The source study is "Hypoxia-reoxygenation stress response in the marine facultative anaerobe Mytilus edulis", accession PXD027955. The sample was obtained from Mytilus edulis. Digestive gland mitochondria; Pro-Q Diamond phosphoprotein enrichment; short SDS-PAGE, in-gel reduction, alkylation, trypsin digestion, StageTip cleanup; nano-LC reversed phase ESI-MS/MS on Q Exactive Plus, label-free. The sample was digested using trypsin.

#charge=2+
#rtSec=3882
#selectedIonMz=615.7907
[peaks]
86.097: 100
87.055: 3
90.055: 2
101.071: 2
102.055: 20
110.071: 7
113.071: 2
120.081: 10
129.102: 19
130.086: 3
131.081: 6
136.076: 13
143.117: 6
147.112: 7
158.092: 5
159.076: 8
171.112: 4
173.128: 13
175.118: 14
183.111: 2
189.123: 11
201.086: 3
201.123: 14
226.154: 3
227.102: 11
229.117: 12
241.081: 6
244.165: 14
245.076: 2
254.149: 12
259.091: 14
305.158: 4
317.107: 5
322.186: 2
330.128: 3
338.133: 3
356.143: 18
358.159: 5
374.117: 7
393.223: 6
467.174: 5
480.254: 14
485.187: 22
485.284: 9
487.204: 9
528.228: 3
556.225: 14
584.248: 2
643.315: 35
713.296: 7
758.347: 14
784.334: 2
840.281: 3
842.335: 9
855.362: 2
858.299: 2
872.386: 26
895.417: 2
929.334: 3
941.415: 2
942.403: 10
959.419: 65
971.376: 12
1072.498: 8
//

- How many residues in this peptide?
  Residue count: 11.

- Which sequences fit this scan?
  {"ASISNDYSAFR": "99%"}

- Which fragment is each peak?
  86.097 → Imm-L/I
87.055 → Imm-N
120.081 → Imm-F
131.081 → a2
136.076 → Imm-Y
158.092 → y1-NH3
159.076 → b2
173.128 → internal-SI-CO
175.118 → y1
183.111 → internal-SI-H2O
201.123 → internal-SI
244.165 → a3
254.149 → b3-H2O
305.158 → y2-NH3
317.107 → internal-SND
322.186 → y2
393.223 → y3
480.254 → y4
643.315 → y5
758.347 → y6
855.362 → y7-NH3
872.386 → y7
941.415 → y8-H2O
959.419 → y8
1072.498 → y9